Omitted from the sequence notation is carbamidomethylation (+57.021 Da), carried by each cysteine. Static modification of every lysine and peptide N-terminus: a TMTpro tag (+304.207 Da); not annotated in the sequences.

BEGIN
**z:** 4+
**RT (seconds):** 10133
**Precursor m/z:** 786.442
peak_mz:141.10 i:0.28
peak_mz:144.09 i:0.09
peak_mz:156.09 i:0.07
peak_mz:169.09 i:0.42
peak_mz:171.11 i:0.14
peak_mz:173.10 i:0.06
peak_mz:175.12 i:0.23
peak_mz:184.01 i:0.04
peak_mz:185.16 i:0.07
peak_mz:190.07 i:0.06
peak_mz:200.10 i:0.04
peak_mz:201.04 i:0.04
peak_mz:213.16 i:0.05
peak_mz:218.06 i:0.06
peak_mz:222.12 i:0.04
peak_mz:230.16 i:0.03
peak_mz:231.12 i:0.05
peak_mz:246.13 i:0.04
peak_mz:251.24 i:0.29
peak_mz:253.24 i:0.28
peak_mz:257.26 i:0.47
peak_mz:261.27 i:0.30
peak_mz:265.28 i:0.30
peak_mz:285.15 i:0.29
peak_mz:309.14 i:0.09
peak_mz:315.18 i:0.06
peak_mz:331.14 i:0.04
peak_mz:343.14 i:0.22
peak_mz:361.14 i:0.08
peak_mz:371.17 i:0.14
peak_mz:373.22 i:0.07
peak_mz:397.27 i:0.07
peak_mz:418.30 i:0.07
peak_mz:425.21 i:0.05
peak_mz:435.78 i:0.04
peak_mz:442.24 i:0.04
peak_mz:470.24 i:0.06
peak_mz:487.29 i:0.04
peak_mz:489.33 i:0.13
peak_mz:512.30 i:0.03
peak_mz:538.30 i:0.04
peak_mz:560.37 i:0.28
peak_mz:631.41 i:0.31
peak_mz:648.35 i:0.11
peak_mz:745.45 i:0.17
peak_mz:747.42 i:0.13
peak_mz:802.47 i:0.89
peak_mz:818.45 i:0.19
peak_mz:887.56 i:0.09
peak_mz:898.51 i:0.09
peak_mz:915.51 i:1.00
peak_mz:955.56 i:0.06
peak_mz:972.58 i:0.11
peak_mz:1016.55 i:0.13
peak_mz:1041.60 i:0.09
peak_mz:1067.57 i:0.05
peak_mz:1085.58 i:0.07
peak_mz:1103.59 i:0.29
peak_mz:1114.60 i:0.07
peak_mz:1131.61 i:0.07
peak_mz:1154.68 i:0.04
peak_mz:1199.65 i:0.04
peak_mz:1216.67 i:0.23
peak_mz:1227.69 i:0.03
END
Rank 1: IAAANGIGCLVIGQNGILSTPAVSCIIR
Confidence: 0.99
PTMs: only the fixed ones | Elemental formula: C130[13C]7H237N37[15N]2O40S2 | Share of listed intensity explained: 52% | Cleavages seen: 16 of 27 | Source protein: Phosphoglucomutase-1 (Pgm1, A0A8C2N9R4) | Species: Cricetulus griseus | Measured neutral mass: 3141.739 Da | Residues the ladder does not order: C9-I17, S24-I27
Peak labels:
175.12,y1
648.35,y5
747.42,y6
818.45,y7
915.51,y8
1016.55,y9
1103.59,y10
1216.67,y11
1114.60,y21++
1199.65,y23++
418.30,b1
489.33,b2
560.37,b3
631.41,b4
745.45,b5
802.47,b6
972.58,b8
1085.58,y10-H2O
1227.69,b10-H2O
190.07,internal-GC-CO
218.06,internal-GC
285.15,internal-NGI
331.14,internal-IGC

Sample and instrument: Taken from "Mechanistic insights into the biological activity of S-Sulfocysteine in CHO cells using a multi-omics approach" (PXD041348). This one is from Cricetulus griseus. Sample details: run type: fraction series; strain: CHO-K1 GS; material: cells; extract: tryptic peptides, high pH reversed-phase fraction; fraction: fraction 4. Protease for the digest: trypsin. Data were collected on timsTOF Pro.